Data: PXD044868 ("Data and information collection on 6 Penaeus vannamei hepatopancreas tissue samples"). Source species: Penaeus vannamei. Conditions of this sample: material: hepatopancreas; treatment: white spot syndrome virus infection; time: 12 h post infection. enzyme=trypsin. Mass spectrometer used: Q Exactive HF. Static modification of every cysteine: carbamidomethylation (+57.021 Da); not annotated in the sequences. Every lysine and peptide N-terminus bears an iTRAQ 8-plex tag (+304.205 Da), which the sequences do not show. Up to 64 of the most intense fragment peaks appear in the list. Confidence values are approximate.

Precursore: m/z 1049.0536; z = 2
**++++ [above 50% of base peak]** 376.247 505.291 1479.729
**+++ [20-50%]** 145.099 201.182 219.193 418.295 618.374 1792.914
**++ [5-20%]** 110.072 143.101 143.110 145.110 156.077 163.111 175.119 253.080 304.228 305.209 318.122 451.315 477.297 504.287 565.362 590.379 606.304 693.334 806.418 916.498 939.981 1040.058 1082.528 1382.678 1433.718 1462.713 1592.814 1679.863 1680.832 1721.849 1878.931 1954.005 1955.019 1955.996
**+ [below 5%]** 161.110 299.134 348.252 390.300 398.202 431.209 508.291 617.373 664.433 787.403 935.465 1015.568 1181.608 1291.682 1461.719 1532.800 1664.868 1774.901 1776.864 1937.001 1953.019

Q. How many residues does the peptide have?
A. Number of residues: 16.

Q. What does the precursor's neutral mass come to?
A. By the relation M = (m/z − 1.00728) × 2, M is 2096.093 Da.

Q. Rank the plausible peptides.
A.
1. AELPSNVFEISTGLCR: 99%

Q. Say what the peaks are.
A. 175.119 (y1), 299.134 (int(PSN)), 318.122 (y2-NH3), 348.252 (a1), 376.247 (b1), 398.202 (int(PSNV)), 431.209 (y3-NH3), 477.297 (a2), 505.291 (b2), 590.379 (a3), 606.304 (y5), 618.374 (b3), 693.334 (y6), 806.418 (y7), 916.498 (b6), 935.465 (y8), 1015.568 (b7), 1040.058 (parent-H2O(2+)), 1082.528 (y9), 1181.608 (y10), 1291.682 (b9), 1382.678 (y12), 1461.719 (y13-H2O), 1462.713 (y13-NH3), 1479.729 (y13), 1592.814 (y14), 1721.849 (y15)

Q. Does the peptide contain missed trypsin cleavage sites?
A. None.

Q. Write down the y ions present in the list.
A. y1, y5, y6, y7, y8, y9, y10, y12, y13, y14 and y15.

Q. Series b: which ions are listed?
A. b1, b2, b3, b6, b7 and b9.

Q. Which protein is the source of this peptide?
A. Peptidase S1 and S6 chymotrypsin/Hap (C7M84_019260, A0A3R7QBX6), residues 234 to 249.